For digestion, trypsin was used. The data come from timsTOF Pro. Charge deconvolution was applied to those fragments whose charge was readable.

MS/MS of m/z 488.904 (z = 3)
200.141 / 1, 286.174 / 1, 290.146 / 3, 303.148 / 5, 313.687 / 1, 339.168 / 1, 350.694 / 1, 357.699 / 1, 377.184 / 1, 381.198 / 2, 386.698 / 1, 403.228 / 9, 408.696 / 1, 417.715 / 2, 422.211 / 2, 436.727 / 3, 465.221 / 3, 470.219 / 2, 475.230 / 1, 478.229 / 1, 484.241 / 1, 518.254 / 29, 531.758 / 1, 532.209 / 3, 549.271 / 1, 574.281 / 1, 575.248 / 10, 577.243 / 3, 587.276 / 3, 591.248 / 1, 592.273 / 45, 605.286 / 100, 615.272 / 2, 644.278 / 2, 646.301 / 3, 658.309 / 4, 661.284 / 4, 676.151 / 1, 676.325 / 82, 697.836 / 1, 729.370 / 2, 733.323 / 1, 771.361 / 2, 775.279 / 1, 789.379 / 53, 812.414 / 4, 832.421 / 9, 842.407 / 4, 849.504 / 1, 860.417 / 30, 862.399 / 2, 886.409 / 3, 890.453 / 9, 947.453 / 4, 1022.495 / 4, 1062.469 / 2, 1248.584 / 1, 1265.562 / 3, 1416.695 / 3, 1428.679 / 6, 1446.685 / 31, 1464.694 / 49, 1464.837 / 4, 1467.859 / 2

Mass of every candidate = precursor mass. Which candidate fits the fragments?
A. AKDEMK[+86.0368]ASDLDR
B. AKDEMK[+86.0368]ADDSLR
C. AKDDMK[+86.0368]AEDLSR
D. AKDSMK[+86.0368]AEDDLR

Option A, AKDEMK[+86.0368]ASDLDR.

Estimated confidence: fairly confident, 90%
Fragment annotation:
y2 290.146
y3 403.228
y4 518.254
y5 605.286
y5^2 303.148
y6 676.325
y7 890.453
y10 1265.562
b2 200.141
b5 575.248
b6 789.379
b7 860.417
b8 947.453
b9 1062.469
y5-H2O 587.276
y6-H2O 658.309
y7-H2O^2 436.727
b6-H2O 771.361
b7-H2O 842.407
b8-H2O^2 465.221
a7 832.421
precursor 1464.694
K[+86.0368]A internal 286.174